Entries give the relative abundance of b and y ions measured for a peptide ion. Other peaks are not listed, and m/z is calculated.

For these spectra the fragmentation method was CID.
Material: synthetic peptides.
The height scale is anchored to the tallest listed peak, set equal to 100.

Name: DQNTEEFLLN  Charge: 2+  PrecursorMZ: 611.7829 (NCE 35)
244.093; 7 b(2)
246.145; 19 y(2)
358.136; 3 b(3)
359.229; 16 y(3)
459.183; 10 b(4)
506.297; 84 y(4)
588.226; 40 b(5)
635.340; 43 y(5)
717.269; 97 b(6)
764.383; 16 y(6)
864.337; 29 b(7)
865.430; 17 y(7)
977.421; 57 b(8)
979.473; 7 y(8)
1090.505; 100 b(9)

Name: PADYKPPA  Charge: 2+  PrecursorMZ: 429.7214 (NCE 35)
169.097; 27 b(2)
187.108; 16 y(2)
284.160; 100 y(3)
336.671; 7 b(6)^2
345.676; 2 y(6)^2
381.195; 2 y(7)^2
385.198; 50 b(7)^2
412.255; 22 y(4)
447.187; 14 b(4)
575.319; 35 y(5)
672.335; 10 b(6)
690.346; 81 y(6)
761.383; 35 y(7)
769.388; 5 b(7)

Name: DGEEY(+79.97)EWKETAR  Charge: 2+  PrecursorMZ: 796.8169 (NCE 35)
246.156; 1 y(2)
347.204; 9 y(3)
395.714; 1 y(6)^2
431.141; 1 b(4)
476.246; 20 y(4)
559.197; 2 b(8)^2
581.750; 10 y(8)^2
604.341; 16 y(5)
623.719; 2 b(9)^2
646.271; 13 y(9)^2
674.171; 3 b(5)
710.793; 1 y(10)^2
739.303; 100 y(11)^2
790.421; 16 y(6)
803.213; 2 b(6)
919.463; 13 y(7)
989.292; 8 b(7)
1117.387; 2 b(8)
1162.493; 10 y(8)
1246.430; 3 b(9)
1291.535; 3 y(9)
1347.478; 1 b(10)
1418.515; 2 b(11)

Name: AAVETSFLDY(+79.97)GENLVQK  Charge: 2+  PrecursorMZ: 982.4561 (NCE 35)
275.171; 1 y(2)
371.193; 4 b(4)
374.240; 12 y(3)
472.240; 7 b(5)
487.324; 9 y(4)
559.272; 5 b(6)
573.247; 1 y(9)^2
601.367; 18 y(5)
629.789; 2 y(10)^2
703.324; 4 y(11)^2
706.341; 11 b(7)
730.409; 12 y(6)
746.840; 1 y(12)^2
787.431; 53 y(7)
797.363; 6 y(13)^2
819.425; 21 b(8)
861.885; 22 y(14)^2
911.419; 16 y(15)^2
934.452; 21 b(9)
946.938; 3 y(16)^2
1030.460; 43 y(8)
1145.487; 100 y(9)
1177.481; 29 b(10)
1234.503; 6 b(11)
1258.572; 98 y(10)
1363.545; 17 b(12)
1405.640; 40 y(11)
1477.588; 8 b(13)
1492.672; 34 y(12)
1590.672; 26 b(14)
1593.720; 22 y(13)
1689.741; 22 b(15)
1722.762; 2 y(14)
1817.799; 11 b(16)

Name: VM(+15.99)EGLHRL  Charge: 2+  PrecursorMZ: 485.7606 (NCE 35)
247.111; 19 b(2)
288.203; 30 y(2)
362.709; 11 y(6)^2
376.154; 14 b(3)
420.213; 97 b(7)^2
425.262; 41 y(3)
433.175; 5 b(4)
436.226; 62 y(7)^2
538.346; 8 y(4)
546.259; 5 b(5)
595.367; 43 y(5)
683.318; 19 b(6)
724.410; 100 y(6)

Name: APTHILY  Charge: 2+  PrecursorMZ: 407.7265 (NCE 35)
169.097; 2 b(2)
182.081; 56 y(1)
295.165; 12 y(2)
317.190; 17 b(6)^2
372.208; 30 y(6)^2
520.288; 14 b(5)
633.372; 100 b(6)
646.356; 8 y(5)
743.409; 3 y(6)

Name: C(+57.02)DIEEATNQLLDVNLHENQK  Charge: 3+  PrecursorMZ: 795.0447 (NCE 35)
276.065; 10 b(2)
389.149; 16 b(3)
441.725; 1 y(7)^2
491.259; 3 y(8)^2
518.257; 9 y(4)
548.773; 4 y(9)^2
605.315; 5 y(10)^2
647.234; 6 b(5)
655.316; 5 y(5)
661.857; 4 y(11)^2
718.271; 5 b(6)
725.886; 4 y(12)^2
768.400; 3 y(6)
782.908; 9 y(13)^2
819.319; 1 b(7)
833.431; 34 y(14)^2
868.950; 56 y(15)^2
882.443; 6 y(7)
933.362; 72 b(8)
981.511; 6 y(8)
997.960; 100 b(17)^2
1054.535; 58 y(18)^2
1061.420; 2 b(9)
1096.538; 6 y(9)
1112.048; 5 y(19)^2
1174.505; 2 b(10)
1209.622; 4 y(10)
1287.589; 1 b(11)